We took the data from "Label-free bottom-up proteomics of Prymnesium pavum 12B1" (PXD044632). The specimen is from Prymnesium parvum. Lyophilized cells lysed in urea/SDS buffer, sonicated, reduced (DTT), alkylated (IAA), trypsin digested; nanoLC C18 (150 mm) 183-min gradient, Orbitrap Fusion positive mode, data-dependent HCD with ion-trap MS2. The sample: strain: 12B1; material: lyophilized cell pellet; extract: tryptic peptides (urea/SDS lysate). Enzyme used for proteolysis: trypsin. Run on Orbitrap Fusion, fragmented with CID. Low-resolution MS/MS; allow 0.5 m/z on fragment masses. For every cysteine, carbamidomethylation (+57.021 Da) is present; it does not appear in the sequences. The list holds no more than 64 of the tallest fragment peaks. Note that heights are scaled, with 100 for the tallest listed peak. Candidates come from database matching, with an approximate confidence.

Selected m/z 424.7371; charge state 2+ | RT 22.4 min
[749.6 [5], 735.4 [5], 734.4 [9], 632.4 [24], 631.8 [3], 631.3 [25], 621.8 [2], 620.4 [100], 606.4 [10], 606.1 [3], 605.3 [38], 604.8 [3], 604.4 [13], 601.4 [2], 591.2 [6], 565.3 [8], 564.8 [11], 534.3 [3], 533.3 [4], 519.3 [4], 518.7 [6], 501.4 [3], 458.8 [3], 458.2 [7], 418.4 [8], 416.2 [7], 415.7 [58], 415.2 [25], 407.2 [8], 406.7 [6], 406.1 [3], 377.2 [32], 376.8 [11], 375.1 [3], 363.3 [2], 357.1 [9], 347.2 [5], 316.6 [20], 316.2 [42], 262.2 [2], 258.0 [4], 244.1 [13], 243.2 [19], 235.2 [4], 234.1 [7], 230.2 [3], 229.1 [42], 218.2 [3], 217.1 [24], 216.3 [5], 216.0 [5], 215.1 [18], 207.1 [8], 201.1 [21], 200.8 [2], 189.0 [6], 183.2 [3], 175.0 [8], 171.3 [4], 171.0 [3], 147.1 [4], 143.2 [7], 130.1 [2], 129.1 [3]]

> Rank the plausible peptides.
VESSVLSK, 95%

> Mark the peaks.
y1 = 147.1, y2 = 234.1, y3 = 347.2, y5 = 533.3, y6 = 620.4, y7 = 749.6, b2 = 229.1, b3 = 316.2, y2-NH3 = 217.1, a2 = 201.1, prec-H2O++ = 415.7

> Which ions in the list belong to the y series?
y1, y2, y3, y5, y6 and y7.